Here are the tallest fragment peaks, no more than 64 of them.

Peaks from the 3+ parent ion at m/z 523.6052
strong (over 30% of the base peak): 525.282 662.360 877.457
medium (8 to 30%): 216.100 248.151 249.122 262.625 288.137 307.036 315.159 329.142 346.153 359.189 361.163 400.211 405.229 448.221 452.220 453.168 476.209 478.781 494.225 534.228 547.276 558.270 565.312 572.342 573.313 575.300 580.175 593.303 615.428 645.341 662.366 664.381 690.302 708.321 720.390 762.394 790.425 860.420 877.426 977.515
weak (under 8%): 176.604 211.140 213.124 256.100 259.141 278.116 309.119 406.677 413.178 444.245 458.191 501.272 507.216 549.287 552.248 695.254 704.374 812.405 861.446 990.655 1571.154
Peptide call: STGTFVVSQPLNYR (prob. 99%)
Modifications: none | Elemental formula: C70H109N19O22 | Matched intensity: 31% | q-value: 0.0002 | Measured neutral mass: 1567.794 Da | Order not fixed by the main ion series: S1-F5, N12-R14
Annotation: y(3) +NYR at 452.22, y(4) +L at 565.31, y(5) +P at 662.36, y(6) +Q at 790.43, y(7) +S at 877.46, b(5) at 494.23, b(6) +V at 593.30, y(5)-NH3 at 645.34, y(7)-NH3 at 860.42, b(4)-H2O at 329.14, b(5)-H2O at 476.21

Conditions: Taxon: Rattus norvegicus. Experimental condition: strain: Sprague-Dawley; material: liver tissue. Digestion was done with trypsin. The peptides were measured on impact II.